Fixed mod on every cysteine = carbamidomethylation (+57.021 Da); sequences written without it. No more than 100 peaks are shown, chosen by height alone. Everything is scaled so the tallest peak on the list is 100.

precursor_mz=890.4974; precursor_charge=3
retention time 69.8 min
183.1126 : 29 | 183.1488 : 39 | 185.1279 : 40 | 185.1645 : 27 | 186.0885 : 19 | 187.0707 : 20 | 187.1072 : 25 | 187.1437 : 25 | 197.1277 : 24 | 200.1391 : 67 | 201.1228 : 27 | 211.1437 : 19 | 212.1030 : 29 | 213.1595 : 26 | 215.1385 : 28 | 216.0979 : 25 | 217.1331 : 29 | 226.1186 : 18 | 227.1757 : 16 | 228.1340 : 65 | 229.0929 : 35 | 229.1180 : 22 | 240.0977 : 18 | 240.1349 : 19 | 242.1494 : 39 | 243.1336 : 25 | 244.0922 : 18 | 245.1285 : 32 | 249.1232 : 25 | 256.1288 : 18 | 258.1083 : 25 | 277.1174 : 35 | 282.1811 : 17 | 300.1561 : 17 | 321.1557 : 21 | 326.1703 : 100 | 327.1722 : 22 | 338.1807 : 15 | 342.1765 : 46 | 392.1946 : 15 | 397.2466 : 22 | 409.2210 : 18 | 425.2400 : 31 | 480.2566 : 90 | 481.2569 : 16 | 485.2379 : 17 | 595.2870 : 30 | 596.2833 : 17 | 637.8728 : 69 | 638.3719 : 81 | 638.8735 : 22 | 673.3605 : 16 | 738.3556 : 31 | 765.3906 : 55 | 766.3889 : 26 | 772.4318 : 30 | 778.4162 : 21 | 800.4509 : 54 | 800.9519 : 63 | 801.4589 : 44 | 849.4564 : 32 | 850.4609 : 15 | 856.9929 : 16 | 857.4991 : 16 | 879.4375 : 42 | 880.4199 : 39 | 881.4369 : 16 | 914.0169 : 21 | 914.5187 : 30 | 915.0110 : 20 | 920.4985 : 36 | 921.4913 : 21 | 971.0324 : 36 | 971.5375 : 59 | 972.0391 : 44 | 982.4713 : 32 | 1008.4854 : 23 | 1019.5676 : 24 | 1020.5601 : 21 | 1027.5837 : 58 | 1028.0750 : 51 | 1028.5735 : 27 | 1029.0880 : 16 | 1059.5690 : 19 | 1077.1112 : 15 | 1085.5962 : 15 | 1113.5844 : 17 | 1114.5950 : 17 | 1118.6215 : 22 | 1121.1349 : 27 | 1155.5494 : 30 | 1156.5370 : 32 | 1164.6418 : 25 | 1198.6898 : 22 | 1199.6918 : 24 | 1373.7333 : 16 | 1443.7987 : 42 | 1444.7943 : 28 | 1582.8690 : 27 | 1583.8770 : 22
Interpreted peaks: y13 at 1443.7987, y8 at 920.4985, y7 at 849.4564, y7++ at 425.2400, b8 at 772.4318, y13 iso1 at 1444.7943, y9 at 1019.5676, y10 at 1118.6215, y6 at 778.4162, b11 at 1113.5844, b11 iso1 at 1114.5950, b7 at 673.3605, y7 iso1 at 850.4609, a11 at 1085.5962
Likeliest peptide: RLAGTSSVINNLPLDVVAATFNLQR (90%)
Molecular formula: C117H197N35O36
Mass error: +1.6 ppm
Intensity explained: 12%
Backbone bonds with an ion: 9 of 24
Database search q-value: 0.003
Measured neutral mass: 2668.470 Da
Residues the ladder does not order: R1-S7, I9-N11, P13-D15, T20-R25

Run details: Proteolysis was carried out with trypsin. How were the ions fragmented? By HCD.